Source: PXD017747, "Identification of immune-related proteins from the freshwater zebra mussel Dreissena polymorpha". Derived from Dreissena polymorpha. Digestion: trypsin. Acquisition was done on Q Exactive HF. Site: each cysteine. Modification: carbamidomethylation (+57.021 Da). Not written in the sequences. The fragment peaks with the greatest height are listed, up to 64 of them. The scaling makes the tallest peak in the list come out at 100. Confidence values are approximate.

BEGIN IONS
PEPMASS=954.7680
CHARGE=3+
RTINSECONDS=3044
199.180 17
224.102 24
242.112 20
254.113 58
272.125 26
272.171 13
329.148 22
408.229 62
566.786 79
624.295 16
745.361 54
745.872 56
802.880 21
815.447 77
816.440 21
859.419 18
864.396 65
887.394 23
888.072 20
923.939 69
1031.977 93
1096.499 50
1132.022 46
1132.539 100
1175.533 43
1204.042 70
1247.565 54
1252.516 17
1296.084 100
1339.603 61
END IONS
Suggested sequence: SPSPSGSAETDELDELDTTDSNVRSPR (prob. 0.99)
Calculated monoisotopic mass: 2861.2799 Da
Matched intensity: 75%
From protein: Uncharacterized protein (DPMN_001666, A0A9D4MIT6)
Taxon: Dreissena polymorpha
Residues whose order the peaks leave open: S1-P2, T10-D11, E15-L16, T18-D20, S21-S25, P26-R27
Matched peaks:
y(2): 272.171
y(7): 815.447
y(7) 2+: 408.229
y(10) 2+: 566.786
y(11) 2+: 624.295
y(13) 2+: 745.361
y(14) 2+: 802.880
y(15) 2+: 859.419
y(16) 2+: 923.939
y(18) 2+: 1031.977
y(19) 2+: 1096.499
y(20) 2+: 1132.022
y(21) 2+: 1175.533
y(22) 2+: 1204.042
y(23) 2+: 1247.565
y(24) 3+: 864.396
y(25) 2+: 1339.603
b(3): 272.125
b(3)-H2O: 254.113
internal PSG-H2O: 224.102
internal PSG: 242.112
internal SPSG: 329.148